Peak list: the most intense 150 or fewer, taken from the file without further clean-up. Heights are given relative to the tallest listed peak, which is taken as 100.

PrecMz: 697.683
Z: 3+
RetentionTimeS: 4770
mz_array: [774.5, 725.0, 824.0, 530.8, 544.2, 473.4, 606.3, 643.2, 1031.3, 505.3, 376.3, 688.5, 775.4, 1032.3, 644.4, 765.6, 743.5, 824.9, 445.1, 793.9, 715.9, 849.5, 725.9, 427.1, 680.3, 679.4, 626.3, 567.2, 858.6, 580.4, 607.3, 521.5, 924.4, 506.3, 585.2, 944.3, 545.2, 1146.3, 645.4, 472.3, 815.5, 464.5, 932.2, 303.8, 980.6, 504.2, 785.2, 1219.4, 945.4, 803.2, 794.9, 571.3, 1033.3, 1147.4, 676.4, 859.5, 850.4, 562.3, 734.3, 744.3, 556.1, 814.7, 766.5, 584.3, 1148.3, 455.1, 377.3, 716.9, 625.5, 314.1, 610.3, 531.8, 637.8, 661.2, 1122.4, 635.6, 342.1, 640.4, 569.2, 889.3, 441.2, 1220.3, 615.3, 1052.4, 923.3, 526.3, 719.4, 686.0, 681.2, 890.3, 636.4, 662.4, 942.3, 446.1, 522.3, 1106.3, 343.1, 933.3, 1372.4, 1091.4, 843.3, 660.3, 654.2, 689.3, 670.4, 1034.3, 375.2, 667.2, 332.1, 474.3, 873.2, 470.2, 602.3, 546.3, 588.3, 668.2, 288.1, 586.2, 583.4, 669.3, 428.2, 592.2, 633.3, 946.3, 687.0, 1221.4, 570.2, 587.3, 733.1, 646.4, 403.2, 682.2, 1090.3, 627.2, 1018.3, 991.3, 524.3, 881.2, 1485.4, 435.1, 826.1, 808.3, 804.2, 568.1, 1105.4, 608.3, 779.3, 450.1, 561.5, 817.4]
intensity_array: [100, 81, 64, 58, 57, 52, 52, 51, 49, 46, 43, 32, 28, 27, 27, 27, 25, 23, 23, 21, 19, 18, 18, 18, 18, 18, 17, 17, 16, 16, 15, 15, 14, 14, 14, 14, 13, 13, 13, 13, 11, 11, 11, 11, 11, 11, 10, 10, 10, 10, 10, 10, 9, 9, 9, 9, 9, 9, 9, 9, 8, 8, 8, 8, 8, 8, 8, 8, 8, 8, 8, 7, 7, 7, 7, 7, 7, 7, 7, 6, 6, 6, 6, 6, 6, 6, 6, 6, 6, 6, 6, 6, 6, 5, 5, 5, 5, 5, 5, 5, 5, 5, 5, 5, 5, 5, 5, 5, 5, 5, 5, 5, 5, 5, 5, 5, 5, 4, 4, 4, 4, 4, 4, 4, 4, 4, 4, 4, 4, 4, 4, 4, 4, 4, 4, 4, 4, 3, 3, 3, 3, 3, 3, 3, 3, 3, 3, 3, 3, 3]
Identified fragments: y1 = 376.3; y2 = 505.3; y3 = 606.3; y3++ = 303.8; y4 = 719.4; y6++ = 473.4; y7++ = 530.8; y8++ = 580.4; y10++ = 725.0; y11++ = 774.5; y12++ = 824.0; y14++ = 924.4; b3 = 332.1; b4 = 445.1; b5 = 544.2; b6 = 643.2; b7 = 803.2; b8 = 932.2; b9 = 1031.3; b10 = 1146.3; b13++ = 743.5; b14++ = 793.9; b15++ = 858.6; y3-H2O = 588.3; y10-H2O++ = 715.9; b3-H2O = 314.1; b4-H2O = 427.1; b13-H2O++ = 734.3; b15-H2O++ = 849.5; y1 iso1 = 377.3; b4-H2O iso1 = 428.2; b4 iso1 = 446.1; y2 iso1 = 506.3; b5 iso1 = 545.2; y3 iso1 = 607.3; b6 iso1 = 644.4; b7 iso1 = 804.2; b8 iso1 = 933.3; b9 iso1 = 1032.3; b10 iso1 = 1147.4
First choice: [Acetyl]-SDSLVVC[Carbamidomethyl]EVDPELTEK[TMT6plex] - 0.99
From protein: Glia maturation factor gamma (GMFG, O60234); Residues: 2-17; Taxon: Homo sapiens; Order taken from the database: S1-D2, P11-E12

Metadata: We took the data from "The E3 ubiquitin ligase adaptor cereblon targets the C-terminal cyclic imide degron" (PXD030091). Species in the dataset: Homo sapiens and Bos taurus. The study maps C-terminal cyclic imide post-translational modifications in proteins and tests whether the E3 ligase adaptor cereblon recognises them as degrons. Proteomes of tissues (red blood cells, bovine lens) and human cell lines were profiled by TMT-labelled quantitative proteomics to see how cereblon regulates these modifications globally. Experimental condition: strain: MM.1S; material: cells. Proteins were proteolysed with trypsin. Peptides were fragmented with CID and the spectra were recorded on Orbitrap Fusion Lumos. Expect fragment mass errors of up to 0.5 m/z.